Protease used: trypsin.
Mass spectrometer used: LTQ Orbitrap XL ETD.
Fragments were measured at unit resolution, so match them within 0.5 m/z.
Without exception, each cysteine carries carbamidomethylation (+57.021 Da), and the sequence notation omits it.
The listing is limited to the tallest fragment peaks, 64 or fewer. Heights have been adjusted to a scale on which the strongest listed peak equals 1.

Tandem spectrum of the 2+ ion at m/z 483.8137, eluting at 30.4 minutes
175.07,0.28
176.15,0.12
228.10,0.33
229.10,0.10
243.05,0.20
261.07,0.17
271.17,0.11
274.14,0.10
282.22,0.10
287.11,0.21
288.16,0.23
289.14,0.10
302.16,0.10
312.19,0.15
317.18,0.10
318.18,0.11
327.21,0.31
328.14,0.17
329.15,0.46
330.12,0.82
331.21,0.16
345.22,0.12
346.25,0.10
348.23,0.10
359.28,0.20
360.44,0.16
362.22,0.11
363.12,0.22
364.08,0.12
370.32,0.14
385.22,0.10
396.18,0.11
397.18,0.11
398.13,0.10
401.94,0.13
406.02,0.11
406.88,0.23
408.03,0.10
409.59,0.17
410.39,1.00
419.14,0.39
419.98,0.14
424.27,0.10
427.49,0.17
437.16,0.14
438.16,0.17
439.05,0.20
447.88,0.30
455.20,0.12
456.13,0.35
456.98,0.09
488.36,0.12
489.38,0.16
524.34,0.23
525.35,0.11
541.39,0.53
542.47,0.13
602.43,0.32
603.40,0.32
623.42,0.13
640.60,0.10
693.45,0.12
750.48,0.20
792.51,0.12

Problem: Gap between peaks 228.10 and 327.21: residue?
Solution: The match is valine (V): gap 99.11, residue mass 99.07.

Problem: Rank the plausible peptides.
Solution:
  LNVVPIRR 0.98

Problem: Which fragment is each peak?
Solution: 175.07: y1; 541.39: y4; 640.60: y5; 228.10: b2; 327.21: b3; 792.51: b7; 542.47: y4 M+1

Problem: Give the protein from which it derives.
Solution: Small ribosomal subunit protein uS5 (C3747_18g54, A0A2V2W4C7), residues 141 to 148 (not unique: other genes encoding it, 2).

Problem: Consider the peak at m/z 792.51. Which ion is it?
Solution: The peak at m/z 792.51 is assigned to b7, which represents the first 7 residues (LNVVPIR), charge 1+.

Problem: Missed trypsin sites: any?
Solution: Yes; the enzyme missed 1, after R7.